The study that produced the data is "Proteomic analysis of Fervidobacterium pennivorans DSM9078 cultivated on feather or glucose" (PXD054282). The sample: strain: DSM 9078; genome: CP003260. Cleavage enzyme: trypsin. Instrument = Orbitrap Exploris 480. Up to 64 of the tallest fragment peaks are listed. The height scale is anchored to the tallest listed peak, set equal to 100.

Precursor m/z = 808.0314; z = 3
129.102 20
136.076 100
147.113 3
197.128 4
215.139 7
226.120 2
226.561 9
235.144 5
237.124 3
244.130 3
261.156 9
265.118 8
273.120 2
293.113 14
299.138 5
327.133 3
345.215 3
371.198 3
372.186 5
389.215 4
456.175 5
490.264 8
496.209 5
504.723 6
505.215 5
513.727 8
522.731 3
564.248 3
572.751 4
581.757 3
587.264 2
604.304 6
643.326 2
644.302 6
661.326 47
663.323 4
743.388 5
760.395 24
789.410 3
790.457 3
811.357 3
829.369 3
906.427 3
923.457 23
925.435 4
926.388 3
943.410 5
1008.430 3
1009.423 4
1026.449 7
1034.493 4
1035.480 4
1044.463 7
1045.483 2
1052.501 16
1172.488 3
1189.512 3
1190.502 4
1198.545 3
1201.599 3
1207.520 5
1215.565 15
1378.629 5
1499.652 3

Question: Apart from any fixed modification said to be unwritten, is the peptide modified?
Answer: None to report.

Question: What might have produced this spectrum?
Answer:
1. ELKDNDNNTYYEYVGNTQNK | 99%

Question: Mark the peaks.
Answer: 147.113: y1 +K, 261.156: y2 +N, 389.215: y3 +Q, 490.264: y4 +T, 604.304: y5 +N, 661.326: y6 +G, 760.395: y7 +V, 923.457: y8 +Y, 1052.501: y9 +E, 1215.565: y10 +Y, 1378.629: y11 +Y, 829.369: b7, 943.410: b8 +N, 1044.463: b9 +T, 522.731: b9^2, 1207.520: b10 +Y, 129.102: y1-18, 244.130: y2-17, 372.186: y3-17, 237.124: y4-17^2, 644.302: y6-17, 906.427: y8-17, 1034.493: y9-18, 1035.480: y9-17, 1198.545: y10-17, 811.357: b7-18, 926.388: b8-17, 513.727: b9-18^2, 1189.512: b10-18, 1190.502: b10-17, 1008.430: b17-18^2, 215.139: a2, 265.118: internal-TY, 273.120: internal-GNT, 293.113: internal-YE, 299.138: internal-YY-28, 327.133: internal-YY, 456.175: internal-YYE, 136.076: Imm-Y

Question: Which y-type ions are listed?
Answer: y1, y2, y3, y4, y5, y6, y7, y8, y9, y10 and y11.

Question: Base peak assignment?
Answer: Peak m/z 136.076 -> Imm-Y: the immonium ion of tyrosine.

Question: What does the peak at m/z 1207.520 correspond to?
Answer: The ion at m/z 1207.520 is b10, corresponding to the first 10 residues (ELKDNDNNTY), charge 1+.

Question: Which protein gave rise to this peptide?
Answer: GLUG motif-containing protein (Ferpe_1998, H9UEV3), residues 294 to 313.